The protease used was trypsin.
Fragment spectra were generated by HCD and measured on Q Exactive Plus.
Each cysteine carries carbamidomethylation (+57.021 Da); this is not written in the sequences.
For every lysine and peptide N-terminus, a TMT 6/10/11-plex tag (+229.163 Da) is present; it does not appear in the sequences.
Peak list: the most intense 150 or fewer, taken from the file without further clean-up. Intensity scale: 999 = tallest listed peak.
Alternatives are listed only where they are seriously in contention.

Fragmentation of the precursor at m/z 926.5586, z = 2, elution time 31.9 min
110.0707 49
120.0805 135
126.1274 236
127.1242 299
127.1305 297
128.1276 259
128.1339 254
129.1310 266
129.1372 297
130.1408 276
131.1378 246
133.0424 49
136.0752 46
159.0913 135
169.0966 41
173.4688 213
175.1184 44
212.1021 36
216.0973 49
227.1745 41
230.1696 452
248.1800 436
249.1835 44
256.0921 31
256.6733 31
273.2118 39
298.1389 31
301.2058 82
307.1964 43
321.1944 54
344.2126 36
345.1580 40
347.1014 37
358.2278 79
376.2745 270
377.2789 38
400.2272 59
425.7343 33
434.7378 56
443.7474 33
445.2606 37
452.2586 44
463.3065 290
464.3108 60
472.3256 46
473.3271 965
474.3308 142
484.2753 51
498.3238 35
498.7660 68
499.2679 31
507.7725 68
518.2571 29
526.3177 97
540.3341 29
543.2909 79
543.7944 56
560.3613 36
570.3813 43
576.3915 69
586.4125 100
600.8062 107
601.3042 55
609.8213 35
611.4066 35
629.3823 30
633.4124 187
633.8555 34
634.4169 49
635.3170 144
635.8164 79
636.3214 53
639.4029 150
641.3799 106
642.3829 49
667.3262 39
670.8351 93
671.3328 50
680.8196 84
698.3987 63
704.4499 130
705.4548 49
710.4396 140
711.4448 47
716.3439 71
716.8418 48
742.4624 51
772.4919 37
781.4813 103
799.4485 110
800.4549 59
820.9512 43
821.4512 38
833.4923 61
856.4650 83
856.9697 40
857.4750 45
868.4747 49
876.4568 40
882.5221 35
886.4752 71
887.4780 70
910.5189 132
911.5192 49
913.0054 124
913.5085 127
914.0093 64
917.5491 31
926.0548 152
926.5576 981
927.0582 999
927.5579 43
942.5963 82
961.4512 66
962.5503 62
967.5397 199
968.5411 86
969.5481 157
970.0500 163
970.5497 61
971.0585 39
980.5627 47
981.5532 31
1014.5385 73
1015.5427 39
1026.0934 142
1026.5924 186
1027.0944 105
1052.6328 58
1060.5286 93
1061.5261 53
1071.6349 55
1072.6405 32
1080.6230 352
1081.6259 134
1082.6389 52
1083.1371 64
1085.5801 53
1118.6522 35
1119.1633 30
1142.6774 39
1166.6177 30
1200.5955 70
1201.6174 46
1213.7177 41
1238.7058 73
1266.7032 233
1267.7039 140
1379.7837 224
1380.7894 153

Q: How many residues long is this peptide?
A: 14 amino acid residues.

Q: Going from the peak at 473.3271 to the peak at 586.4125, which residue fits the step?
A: The gap amounts to 113.0854; the matching residue is leucine or isoleucine (L/I) at residue mass 113.0841.

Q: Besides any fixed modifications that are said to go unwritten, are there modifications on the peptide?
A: No modification to report.

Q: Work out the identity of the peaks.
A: [(376.27, "y1"), (473.33, "y2"), (586.41, "y3"), (772.49, "y4"), (942.60, "y6"), (1071.63, "y7"), (1142.68, "y8"), (1213.72, "y9"), (301.21, "b1"), (358.23, "b2"), (526.32, "b4"), (639.40, "b5"), (710.44, "b6"), (781.48, "b7"), (910.52, "b8"), (967.54, "b9"), (1080.62, "b10"), (1266.70, "b11"), (1379.78, "b12"), (273.21, "a1"), (498.32, "a4"), (611.41, "a5"), (882.52, "a8"), (1052.63, "a10"), (1238.71, "a11"), (917.55, "p-H2O++"), (926.56, "p++"), (159.09, "Imm-W"), (230.17, "whole tag"), (126.13, "tag reporter"), (127.12, "tag reporter"), (127.13, "tag reporter"), (128.13, "tag reporter"), (128.13, "tag reporter"), (129.13, "tag reporter"), (129.14, "tag reporter"), (130.14, "tag reporter"), (131.14, "tag reporter"), (377.28, "y1 isotope"), (474.33, "y2 isotope"), (711.44, "b6 isotope"), (911.52, "b8 isotope"), (927.06, "p++ isotope"), (927.56, "p++ 2nd isotope"), (968.54, "b9 isotope"), (1072.64, "y7 isotope"), (1081.63, "b10 isotope"), (1267.70, "b11 isotope"), (1380.79, "b12 isotope")]

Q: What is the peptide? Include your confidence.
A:
* AGPALAAEGLWIPK | 0.99

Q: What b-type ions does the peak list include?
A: b1, b2, b4, b5, b6, b7, b8, b9, b10, b11 and b12.